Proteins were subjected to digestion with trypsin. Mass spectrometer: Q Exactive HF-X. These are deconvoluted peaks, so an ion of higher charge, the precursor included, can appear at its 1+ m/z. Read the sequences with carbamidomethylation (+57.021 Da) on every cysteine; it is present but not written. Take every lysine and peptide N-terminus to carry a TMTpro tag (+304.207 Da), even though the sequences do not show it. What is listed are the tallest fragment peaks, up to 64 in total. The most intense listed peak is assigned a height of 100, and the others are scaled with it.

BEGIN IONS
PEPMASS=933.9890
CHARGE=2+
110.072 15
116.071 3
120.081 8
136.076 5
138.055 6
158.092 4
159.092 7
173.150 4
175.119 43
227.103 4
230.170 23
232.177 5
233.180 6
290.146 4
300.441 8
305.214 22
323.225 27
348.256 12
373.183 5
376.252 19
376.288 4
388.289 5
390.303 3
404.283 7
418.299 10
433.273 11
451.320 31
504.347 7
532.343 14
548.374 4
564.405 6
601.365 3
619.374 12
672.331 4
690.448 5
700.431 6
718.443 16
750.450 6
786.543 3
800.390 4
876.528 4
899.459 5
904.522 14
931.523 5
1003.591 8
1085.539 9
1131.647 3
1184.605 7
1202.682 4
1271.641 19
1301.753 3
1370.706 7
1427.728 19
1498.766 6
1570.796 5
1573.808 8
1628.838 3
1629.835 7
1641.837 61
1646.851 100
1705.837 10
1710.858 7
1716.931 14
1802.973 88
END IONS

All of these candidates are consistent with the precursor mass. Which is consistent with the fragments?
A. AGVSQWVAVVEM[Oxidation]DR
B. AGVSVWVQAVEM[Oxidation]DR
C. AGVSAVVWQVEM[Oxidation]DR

Choice B (AGVSVWVQAVEM[Oxidation]DR). Matched b and y ion counts: 8 for A, 12 for B and 8 for C.

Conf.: 99%
Identified fragments: 175.12: y1; 305.21: tag ion; 1427.73: y13-CH4SO; 376.25: b1; 1271.64: y11-CH4SO; 718.44: b5; 904.52: b6; 532.34: b3; 348.26: a1; 619.37: b4; 433.27: b2; 1085.54: y9-CH4SO; 1003.59: b7; 1184.61: y10-CH4SO; 159.09: imm W; 1370.71: y12-CH4SO; 504.35: a3; 700.43: b5-H2O; 899.46: y8-CH4SO; 373.18: y3-CH4SO; 690.45: a5; 158.09: y1-NH3; 290.15: y2; 800.39: y7-CH4SO; 1202.68: b9; 876.53: a6; 672.33: y6-CH4SO; 1131.65: b8; 1301.75: b10; 601.37: b4-H2O